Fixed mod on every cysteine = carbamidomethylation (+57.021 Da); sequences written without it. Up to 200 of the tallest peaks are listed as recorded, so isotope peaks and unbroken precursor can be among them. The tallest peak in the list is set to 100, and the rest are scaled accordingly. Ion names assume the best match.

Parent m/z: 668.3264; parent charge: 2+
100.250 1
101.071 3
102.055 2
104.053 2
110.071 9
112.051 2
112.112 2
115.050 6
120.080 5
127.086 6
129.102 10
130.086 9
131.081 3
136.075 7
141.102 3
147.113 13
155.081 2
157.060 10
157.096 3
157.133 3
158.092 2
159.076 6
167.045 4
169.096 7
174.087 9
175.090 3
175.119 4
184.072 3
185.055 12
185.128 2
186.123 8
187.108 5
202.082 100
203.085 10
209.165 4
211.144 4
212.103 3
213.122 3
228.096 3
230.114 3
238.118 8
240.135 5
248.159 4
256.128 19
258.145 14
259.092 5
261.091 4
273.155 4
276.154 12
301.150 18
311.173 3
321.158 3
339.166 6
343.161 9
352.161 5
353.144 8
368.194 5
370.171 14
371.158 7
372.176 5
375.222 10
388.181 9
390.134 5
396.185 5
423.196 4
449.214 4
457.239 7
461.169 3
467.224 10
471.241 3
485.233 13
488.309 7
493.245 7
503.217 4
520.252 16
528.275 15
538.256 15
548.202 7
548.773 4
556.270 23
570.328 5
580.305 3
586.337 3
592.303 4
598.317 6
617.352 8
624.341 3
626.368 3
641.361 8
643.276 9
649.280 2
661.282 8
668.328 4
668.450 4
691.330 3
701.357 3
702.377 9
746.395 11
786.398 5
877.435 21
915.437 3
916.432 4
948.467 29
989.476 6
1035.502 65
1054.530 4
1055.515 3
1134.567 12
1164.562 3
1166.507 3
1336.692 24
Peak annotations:
202.082	b2
1035.502	y9
948.467	y8
877.435	y7
301.150	b3
370.171	b4-H2O
258.145	y2-H2O
147.113	y1
185.055	b2-NH3
276.154	y2
1134.567	y10
746.395	y6
203.085	int AM
129.102	y1-H2O
375.222	y3
388.181	b4
130.086	y1-NH3
174.087	a2
617.352	y5
169.096	int VS-H2O
488.309	y4
371.158	b4-NH3
159.076	int SA
390.134	int MEE
187.108	int VS
372.176	int EEL
259.092	int EE
503.217	int MEEL
668.328	precursor++
273.155	a3
261.091	int ME
131.081	int SA-CO
184.072	b2-H2O
461.169	int AMEE
471.241	int EELV
175.090	int AM-CO
102.055	immonium E
104.053	immonium M
First choice: SNVSAMEELVEK - very high
Modified residues: none | Calculated monoisotopic mass: 1334.6388 Da | Error: -0.4 ppm | Intensity explained: 52% | Cleavages seen: 10 of 11 | Measured neutral mass: 1334.638 Da

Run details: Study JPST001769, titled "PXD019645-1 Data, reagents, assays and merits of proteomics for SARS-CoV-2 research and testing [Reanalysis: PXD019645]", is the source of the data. enzyme=trypsin. Instrument = Orbitrap Fusion Lumos.